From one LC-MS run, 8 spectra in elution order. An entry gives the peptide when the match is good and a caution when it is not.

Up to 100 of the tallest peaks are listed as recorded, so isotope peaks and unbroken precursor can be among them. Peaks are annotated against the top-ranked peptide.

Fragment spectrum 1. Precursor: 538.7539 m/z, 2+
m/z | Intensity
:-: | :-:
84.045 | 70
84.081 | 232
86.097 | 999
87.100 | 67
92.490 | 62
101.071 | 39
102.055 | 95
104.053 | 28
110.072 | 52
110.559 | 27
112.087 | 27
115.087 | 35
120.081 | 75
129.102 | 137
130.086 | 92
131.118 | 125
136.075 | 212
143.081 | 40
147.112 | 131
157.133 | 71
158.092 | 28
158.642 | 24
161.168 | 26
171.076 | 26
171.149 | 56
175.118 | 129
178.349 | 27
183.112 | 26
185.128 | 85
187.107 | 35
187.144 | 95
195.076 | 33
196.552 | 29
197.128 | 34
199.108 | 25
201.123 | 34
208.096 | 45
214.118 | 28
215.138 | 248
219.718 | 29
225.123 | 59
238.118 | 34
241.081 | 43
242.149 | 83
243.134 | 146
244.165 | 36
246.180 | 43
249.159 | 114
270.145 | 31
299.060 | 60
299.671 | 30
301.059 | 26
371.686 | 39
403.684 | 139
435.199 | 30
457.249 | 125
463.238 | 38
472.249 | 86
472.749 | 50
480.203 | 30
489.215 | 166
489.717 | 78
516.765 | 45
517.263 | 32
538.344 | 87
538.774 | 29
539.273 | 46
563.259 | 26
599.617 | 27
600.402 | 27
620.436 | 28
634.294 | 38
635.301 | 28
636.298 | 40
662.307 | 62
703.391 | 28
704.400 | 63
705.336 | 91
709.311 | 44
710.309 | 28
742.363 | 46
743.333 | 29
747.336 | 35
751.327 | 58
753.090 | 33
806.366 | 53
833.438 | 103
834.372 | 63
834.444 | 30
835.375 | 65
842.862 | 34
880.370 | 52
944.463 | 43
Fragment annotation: no ion series assigned
Peptide matches: no reliable match
Observed mass: 1075.493 Da

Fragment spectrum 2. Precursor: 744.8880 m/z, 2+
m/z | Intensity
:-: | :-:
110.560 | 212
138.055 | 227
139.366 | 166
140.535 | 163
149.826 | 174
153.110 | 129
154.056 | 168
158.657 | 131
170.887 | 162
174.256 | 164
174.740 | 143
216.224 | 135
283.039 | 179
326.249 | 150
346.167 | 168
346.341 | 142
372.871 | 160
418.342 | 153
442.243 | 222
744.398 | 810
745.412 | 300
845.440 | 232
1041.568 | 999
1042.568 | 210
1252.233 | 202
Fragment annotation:
1041.568	b9
1042.568	b9+i
Peptide matches:
1. FSNVKSLQHLC[Carbamidomethyl]R - weak, 50%
Observed mass: 1487.761 Da

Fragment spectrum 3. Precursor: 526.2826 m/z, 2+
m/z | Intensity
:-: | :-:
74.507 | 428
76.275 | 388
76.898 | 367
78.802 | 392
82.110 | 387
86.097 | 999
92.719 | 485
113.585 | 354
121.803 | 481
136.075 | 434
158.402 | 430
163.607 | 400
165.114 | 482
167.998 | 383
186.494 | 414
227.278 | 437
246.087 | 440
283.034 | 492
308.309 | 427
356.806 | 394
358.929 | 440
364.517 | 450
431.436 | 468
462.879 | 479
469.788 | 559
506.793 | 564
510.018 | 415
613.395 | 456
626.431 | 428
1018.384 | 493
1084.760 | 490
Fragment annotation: no ion series assigned
Peptide matches: unassigned
Observed mass: 1050.551 Da

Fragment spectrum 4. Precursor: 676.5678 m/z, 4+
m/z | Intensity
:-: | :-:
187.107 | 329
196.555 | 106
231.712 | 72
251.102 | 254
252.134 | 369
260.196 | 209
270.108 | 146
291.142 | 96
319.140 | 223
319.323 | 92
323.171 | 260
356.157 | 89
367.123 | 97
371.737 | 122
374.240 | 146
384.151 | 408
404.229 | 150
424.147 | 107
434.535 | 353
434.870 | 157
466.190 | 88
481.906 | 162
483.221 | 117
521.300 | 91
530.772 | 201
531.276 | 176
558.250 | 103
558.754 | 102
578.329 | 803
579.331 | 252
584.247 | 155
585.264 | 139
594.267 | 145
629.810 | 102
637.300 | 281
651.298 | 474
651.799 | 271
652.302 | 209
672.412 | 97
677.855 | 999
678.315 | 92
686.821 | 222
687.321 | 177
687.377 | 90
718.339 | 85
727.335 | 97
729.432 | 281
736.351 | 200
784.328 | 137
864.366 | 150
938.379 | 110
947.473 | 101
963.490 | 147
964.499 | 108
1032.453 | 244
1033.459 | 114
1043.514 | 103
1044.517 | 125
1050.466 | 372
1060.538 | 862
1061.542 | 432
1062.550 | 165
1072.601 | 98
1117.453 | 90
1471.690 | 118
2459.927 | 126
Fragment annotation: no ion series assigned
Peptide matches: not identified
Observed mass: 2702.242 Da

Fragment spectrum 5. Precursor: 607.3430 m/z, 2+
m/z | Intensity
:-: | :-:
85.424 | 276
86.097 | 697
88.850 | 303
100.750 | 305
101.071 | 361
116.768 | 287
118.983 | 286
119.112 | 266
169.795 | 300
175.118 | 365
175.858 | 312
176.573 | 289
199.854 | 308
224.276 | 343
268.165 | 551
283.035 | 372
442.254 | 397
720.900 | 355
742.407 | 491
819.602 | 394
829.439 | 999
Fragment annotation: no ion series assigned
Peptide matches: none found
Observed mass: 1212.671 Da

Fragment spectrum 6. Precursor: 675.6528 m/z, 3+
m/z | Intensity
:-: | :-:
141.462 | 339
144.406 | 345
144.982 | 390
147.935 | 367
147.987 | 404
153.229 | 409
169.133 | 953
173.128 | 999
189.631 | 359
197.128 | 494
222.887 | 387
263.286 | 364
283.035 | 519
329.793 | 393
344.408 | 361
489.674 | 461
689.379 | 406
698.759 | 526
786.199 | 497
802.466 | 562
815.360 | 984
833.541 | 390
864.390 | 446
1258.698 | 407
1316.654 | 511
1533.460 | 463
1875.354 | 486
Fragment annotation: no ion series assigned
Peptide matches: unknown
Observed mass: 2023.937 Da

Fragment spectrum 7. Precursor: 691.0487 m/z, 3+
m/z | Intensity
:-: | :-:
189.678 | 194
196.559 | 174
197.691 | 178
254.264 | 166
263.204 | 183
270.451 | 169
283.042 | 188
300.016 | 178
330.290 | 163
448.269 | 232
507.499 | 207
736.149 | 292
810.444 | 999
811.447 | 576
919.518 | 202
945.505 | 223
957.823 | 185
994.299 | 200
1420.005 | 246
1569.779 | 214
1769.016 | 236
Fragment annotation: no ion series assigned
Peptide matches: no reliable match
Observed mass: 2070.124 Da

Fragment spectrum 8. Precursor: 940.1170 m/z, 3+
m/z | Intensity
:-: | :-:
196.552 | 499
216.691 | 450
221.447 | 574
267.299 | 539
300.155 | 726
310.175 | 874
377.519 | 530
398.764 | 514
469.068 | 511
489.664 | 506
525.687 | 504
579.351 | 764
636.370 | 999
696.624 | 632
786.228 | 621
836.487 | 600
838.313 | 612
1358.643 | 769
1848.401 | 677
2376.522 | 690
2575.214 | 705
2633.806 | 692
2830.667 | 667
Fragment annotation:
300.155	b3
310.175	y2
579.351	y5
636.370	y6
836.487	y8
1358.643	y12
Peptide matches:
1. GIESVTEMVDANTIC[Carbamidomethyl]NTM[Oxidation]TVGGIVYK - weak, 60%
Observed mass: 2817.329 Da

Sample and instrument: organism=Sparus aurata. Sample details: material: liver; trial: overcrowding; time: 54 days. Digested with trypsin. What were the spectra measured on? Q Exactive.